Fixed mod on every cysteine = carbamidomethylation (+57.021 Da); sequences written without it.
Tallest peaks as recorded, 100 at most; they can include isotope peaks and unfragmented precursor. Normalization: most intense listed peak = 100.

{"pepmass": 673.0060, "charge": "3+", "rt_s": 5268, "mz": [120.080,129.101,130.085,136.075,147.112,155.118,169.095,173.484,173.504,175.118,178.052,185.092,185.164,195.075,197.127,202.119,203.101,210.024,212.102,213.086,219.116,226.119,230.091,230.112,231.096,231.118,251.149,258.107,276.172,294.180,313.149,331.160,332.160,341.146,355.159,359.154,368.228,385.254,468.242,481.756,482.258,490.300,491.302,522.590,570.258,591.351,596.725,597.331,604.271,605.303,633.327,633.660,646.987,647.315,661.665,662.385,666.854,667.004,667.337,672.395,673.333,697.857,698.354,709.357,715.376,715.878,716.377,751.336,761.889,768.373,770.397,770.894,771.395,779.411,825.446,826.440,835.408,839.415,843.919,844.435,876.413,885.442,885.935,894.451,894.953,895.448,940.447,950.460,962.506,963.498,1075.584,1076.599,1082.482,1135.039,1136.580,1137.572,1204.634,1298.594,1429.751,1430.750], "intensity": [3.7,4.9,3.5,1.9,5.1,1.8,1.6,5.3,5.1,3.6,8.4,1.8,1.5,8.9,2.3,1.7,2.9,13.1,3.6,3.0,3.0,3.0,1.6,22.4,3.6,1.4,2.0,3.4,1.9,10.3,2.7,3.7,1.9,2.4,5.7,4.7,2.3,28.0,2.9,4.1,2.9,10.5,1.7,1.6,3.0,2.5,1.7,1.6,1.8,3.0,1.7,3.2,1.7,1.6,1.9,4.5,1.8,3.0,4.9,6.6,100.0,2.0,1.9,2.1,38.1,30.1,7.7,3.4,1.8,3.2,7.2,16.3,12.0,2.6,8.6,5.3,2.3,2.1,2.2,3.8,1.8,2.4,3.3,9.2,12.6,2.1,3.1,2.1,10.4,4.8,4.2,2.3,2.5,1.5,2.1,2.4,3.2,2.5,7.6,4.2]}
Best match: TQTEQPQEIHYATPVFK
Reliability: 99%
Mods: none | Precursor error: +0.5 ppm | Share of listed intensity explained: 56% | From protein: Allergin-1 (Milr1, Q3TB92) | Taxon: Mus musculus | Order not fixed by the main ion series: T1-Q2
Fragment matches: 120.080: immonium F | 129.101: y1-H2O | 130.085: y1-NH3 | 136.075: immonium Y | 147.112: y1 | 197.127: y3²⁺ | 202.119: a2 | 203.101: int. TE-CO | 212.102: b2-H2O | 213.086: b2-NH3 | 226.119: int. QP | 230.112: b2 | 231.096: int. TE | 231.118: b2 13C | 251.149: int. IH | 258.107: int. EQ | 276.172: y2-H2O | 294.180: y2 | 313.149: b3-H2O | 331.160: b3 | 332.160: b3 13C | 341.146: int. QTE-H2O | 355.159: int. EQP | 359.154: int. QTE | 468.242: int. PQEI | 481.756: y8²⁺ | 482.258: y8²⁺ 13C | 490.300: y4 | 491.302: y4 13C | 570.258: b5-H2O | 591.351: y5 | 605.303: int. PQEIH | 662.385: y6 | 666.854: y11²⁺ | 667.004: p-H2O³⁺ | 667.337: p-NH3³⁺ | 715.376: y12²⁺ | 715.878: y12²⁺ 13C | 716.377: y12²⁺ 13C2 | 770.397: y13-H2O²⁺ | 770.894: y13-NH3²⁺ | 771.395: y13-NH3²⁺ 13C | 779.411: y13²⁺ | 825.446: y7 | 835.408: y14-NH3²⁺ | 843.919: y14²⁺ | 885.442: y15-H2O²⁺ | 885.935: y15-NH3²⁺ | 894.451: y15²⁺ | 894.953: y15²⁺ 13C | 895.448: y15²⁺ 13C2 | 962.506: y8 | 1075.584: y9 | 1204.634: y10 | 1429.751: y12 | 1430.750: y12 13C

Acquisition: The sample was obtained from Mus musculus. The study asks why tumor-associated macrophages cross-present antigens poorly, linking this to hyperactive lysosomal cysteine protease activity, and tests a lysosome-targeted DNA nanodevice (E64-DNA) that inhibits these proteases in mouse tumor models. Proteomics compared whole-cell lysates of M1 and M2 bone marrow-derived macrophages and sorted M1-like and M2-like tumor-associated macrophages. Digestion: trypsin. Mass spectrometer Orbitrap Fusion Lumos, fragmentation HCD.